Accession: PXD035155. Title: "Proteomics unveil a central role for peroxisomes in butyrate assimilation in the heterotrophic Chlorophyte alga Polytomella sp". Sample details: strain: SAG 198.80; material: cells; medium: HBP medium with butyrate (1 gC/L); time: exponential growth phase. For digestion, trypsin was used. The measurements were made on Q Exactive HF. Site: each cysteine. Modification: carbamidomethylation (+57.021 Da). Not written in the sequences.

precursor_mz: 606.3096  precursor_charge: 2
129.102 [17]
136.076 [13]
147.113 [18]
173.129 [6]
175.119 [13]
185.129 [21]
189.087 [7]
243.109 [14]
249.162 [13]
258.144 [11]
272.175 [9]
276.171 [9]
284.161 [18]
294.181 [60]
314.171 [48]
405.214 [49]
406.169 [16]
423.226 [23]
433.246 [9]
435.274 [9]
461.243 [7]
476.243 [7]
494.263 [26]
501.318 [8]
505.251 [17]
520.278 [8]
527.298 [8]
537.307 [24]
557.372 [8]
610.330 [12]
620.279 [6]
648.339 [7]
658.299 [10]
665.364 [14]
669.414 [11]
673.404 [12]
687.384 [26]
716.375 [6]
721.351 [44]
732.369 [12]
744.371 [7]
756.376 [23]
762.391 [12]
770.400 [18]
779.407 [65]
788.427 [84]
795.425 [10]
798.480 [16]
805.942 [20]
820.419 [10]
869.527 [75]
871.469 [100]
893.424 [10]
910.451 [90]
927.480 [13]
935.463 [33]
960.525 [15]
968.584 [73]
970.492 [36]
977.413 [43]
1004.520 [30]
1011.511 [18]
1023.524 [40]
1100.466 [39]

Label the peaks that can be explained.
147.113 y(1)+, 537.307 y(4)+, 665.364 y(5)+, 779.407 y(6)+, 910.451 y(7)+, 1023.524 y(8)+, 189.087 b(2)+, 129.102 y(1)-H2O+, 258.144 y(2)-NH3+, 520.278 y(4)-NH3+, 648.339 y(5)-NH3+, 893.424 y(7)-NH3+, 284.161 b(3)-H2O+, 136.076 Y immonium

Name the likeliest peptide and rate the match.
1) TSLMNQYVQK | 0.99

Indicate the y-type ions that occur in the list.
y1, y4, y5, y6, y7 and y8.

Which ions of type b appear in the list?
b2.

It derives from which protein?
Uncharacterized protein (PPAR00522_LOCUS17207, A0A7S0VBD7, Polytomella parva), residues 21 to 30.